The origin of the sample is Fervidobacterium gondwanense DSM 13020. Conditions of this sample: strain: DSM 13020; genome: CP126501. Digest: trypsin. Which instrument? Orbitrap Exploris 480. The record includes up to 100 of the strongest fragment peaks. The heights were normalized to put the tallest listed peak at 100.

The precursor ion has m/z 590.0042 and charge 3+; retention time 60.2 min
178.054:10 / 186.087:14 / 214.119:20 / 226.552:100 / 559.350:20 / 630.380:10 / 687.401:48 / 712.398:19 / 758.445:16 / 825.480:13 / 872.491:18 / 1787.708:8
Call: VNVKDVGLANAGAIEGLK (confidence 90%)
Modifications: none
Bonds covered: 8 of 17
Source protein: Carbohydrate ABC transporter substrate-binding protein, CUT1 family (SAMN02745226_01831, A0A1M7TCI3)
Position in protein: 196-213
Taxon: Fervidobacterium gondwanense
Order taken from the database: V1-N2, V3-G7, I14-K18
Ion assignments: 186.087 internal AN | 214.119 b2 | 559.350 y5 | 630.380 y6 | 687.401 y7 | 712.398 b7 | 758.445 y8 | 825.480 b8 | 872.491 y9